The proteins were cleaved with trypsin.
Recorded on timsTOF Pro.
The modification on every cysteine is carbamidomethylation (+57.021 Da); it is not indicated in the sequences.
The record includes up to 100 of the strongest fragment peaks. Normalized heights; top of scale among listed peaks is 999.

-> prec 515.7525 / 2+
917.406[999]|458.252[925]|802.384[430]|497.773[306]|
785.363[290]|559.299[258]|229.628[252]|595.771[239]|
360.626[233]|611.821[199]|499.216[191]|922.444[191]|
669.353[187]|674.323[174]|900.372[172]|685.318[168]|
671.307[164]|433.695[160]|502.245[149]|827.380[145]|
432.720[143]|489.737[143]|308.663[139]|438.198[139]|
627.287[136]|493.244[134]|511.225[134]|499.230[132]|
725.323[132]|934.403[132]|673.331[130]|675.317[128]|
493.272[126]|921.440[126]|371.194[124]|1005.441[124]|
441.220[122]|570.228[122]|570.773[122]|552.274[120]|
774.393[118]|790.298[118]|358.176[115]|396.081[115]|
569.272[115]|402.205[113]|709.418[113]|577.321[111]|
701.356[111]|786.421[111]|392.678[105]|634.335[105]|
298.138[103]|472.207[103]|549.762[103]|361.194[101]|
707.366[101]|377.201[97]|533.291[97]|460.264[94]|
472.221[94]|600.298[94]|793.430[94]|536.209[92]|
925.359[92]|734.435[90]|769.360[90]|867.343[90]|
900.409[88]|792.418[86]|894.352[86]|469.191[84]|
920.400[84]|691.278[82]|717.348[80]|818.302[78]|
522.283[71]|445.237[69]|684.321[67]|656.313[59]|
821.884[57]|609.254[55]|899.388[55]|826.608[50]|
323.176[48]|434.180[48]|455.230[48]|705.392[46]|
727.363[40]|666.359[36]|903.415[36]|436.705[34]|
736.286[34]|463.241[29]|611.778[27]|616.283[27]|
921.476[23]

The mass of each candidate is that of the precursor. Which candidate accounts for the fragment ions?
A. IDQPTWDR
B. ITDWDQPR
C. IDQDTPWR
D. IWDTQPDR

Choice C (IDQDTPWR).

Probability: 99%
Interpreted peaks:
361.194 → y2
441.220 → y3-NH3
458.252 → y3
472.207 → b4
559.299 → y4
656.313 → y5-H2O
674.323 → y5
785.363 → y6-NH3
802.384 → y6
899.388 → y7-H2O
900.372 → y7-NH3
917.406 → y7